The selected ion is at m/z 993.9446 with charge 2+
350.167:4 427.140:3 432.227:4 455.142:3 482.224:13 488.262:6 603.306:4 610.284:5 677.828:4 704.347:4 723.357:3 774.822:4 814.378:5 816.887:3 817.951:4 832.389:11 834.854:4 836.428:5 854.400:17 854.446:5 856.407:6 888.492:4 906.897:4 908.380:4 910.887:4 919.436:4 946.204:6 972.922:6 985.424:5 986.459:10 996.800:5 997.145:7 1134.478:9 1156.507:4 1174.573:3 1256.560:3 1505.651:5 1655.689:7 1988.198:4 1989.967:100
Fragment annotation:
y3 +YK[Carboxymethyl]N: 482.22
y4 +Q: 610.28
y6 +PF: 854.40
y10: 1256.56
b4: 488.26
b7 +NET: 832.39
b13: 1505.65
b7-H2O: 814.38
precursor-NH3²⁺: 985.42
Best match: TC[Carbamidomethyl]LLNETGDEPFQYK[Carboxymethyl]N (tentative, 40%); none of these (tentative, 60%)
Precursor neutral mass: 1985.875 Da

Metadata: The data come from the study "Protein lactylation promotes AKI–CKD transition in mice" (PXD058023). Sample organism: Mus musculus. Sample details: material: kidney. Digest: trypsin. Instrument = timsTOF Pro. Fragment peaks have been charge-reduced to 1+ wherever their charge could be determined.